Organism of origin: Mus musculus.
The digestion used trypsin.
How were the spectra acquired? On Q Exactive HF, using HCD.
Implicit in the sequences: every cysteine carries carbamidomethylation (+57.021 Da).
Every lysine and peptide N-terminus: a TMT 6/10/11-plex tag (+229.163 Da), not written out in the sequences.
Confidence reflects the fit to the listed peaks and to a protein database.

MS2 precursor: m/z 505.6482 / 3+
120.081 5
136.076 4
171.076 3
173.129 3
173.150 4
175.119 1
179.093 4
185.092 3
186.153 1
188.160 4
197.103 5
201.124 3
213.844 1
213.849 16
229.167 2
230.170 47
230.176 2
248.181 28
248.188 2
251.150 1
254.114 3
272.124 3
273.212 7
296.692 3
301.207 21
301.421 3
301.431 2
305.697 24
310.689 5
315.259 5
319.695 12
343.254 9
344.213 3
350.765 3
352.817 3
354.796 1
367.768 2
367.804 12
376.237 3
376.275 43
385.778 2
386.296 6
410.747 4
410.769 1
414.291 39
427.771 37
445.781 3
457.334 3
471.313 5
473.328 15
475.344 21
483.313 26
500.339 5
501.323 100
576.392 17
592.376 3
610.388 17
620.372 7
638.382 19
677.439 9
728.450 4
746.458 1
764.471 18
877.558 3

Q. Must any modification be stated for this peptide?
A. No, none to report.

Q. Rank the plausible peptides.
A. ALSHLSTTVK (firm)

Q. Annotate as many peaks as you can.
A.
- 173.13: internal LS-CO
- 201.12: internal LS
- 230.17: whole tag
- 251.15: internal HL
- 273.21: a1+
- 301.21: b1+
- 310.69: b4-H2O++
- 319.70: b4++
- 376.24: b5++
- 376.28: y1+
- 386.30: a2+
- 410.75: b6-H2O++
- 414.29: b2+
- 457.33: y2-H2O+
- 473.33: a3+
- 475.34: y2+
- 483.31: b3-H2O+
- 501.32: b3+
- 576.39: y3+
- 610.39: a4+
- 620.37: b4-H2O+
- 638.38: b4+
- 677.44: y4+
- 746.46: y5-H2O+
- 764.47: y5+
- 877.56: y6+

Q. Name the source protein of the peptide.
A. Rap guanine nucleotide exchange factor 4 (Rapgef4, Q9EQZ6), residues 356 to 365.

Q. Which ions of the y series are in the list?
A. y1, y2, y3, y4, y5 and y6.

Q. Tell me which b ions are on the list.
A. b1, b2, b3, b4 and b5.